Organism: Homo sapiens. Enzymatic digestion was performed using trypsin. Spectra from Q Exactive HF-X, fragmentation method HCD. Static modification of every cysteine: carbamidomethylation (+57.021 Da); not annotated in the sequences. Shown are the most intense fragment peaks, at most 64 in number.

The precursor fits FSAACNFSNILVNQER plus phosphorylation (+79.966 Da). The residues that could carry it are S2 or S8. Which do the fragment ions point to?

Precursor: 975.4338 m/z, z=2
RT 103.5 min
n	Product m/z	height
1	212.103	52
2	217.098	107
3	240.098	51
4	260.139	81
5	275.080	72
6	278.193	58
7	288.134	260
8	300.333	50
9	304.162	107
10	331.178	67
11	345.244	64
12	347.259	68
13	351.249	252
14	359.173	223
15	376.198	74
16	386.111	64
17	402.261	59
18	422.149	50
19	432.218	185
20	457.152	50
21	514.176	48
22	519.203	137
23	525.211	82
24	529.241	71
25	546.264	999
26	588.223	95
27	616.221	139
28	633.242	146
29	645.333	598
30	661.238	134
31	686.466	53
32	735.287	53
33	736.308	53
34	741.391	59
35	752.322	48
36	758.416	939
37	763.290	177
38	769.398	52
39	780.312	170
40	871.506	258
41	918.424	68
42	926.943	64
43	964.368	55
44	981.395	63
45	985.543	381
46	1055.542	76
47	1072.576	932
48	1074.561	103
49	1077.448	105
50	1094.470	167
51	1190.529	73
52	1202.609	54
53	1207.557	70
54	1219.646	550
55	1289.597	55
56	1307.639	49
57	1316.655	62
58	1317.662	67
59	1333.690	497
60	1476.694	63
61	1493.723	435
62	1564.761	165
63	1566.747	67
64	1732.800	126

Putting the modification on S2 matches y9 at 1072.576, y10 at 1219.646 and y11 at 1333.690; putting it on S8 does not. The modified site is S2, giving FS(+79.97)AACNFSNILVNQER.

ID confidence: 99%
Peak identities: 217.098 b2-H3PO4, 275.080 internal-CN, 288.134 b3-H3PO4, 304.162 y2, 359.173 b4-H3PO4, 386.111 b3, 422.149 internal-CNF, 432.218 y3, 457.152 b4, 519.203 b5-H3PO4, 529.241 y4-NH3, 546.264 y4, 633.242 b6-H3PO4, 645.333 y5, 741.391 y6-NH3, 758.416 y6, 780.312 b7-H3PO4, 871.506 y7, 981.395 b9-H3PO4, 985.543 y8, 1055.542 y9-NH3, 1072.576 y9, 1094.470 b10-H3PO4, 1202.609 y10-NH3, 1207.557 b11-H3PO4, 1219.646 y10, 1316.655 y11-NH3, 1317.662 y11-NH3 iso1, 1333.690 y11, 1476.694 y12-NH3, 1493.723 y12, 1564.761 y13